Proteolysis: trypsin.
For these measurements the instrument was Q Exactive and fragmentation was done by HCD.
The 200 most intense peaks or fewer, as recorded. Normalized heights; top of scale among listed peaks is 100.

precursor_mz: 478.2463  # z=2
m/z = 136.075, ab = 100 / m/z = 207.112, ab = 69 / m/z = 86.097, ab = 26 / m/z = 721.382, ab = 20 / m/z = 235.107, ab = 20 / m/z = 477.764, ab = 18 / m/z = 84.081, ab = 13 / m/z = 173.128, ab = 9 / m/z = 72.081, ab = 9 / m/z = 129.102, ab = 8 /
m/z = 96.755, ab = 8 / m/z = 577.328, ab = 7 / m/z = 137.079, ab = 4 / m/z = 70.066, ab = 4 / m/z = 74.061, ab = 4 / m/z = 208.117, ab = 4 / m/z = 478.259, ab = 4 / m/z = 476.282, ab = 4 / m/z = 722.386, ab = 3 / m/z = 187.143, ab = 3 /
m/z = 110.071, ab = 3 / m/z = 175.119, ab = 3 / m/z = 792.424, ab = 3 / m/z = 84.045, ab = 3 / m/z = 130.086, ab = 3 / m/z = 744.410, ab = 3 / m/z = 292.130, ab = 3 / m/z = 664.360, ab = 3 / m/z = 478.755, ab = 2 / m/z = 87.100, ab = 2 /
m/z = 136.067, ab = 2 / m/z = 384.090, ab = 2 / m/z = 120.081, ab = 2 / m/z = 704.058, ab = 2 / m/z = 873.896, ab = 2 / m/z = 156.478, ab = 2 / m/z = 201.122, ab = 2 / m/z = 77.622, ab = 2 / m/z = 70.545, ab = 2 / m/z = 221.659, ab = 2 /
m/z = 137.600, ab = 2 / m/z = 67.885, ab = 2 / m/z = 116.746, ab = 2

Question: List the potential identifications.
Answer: YAGSTTVTR
Certainty: 99%

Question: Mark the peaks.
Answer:
mz,ion
136.075,immonium Y
207.112,a_2
721.382,y_7
235.107,b_2
173.128,TV-CO internal
72.081,immonium V
577.328,y_5
137.079,immonium Y iso1
74.061,immonium T
208.117,a_2 iso1
476.282,y_4
722.386,y_7 iso1
175.119,y_1
792.424,y_8
292.130,b_3
664.360,y_6
201.122,TV internal

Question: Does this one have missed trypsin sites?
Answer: Zero missed sites.

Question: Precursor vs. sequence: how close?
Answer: Theory gives m/z 478.2458; the error is then +1.0 ppm.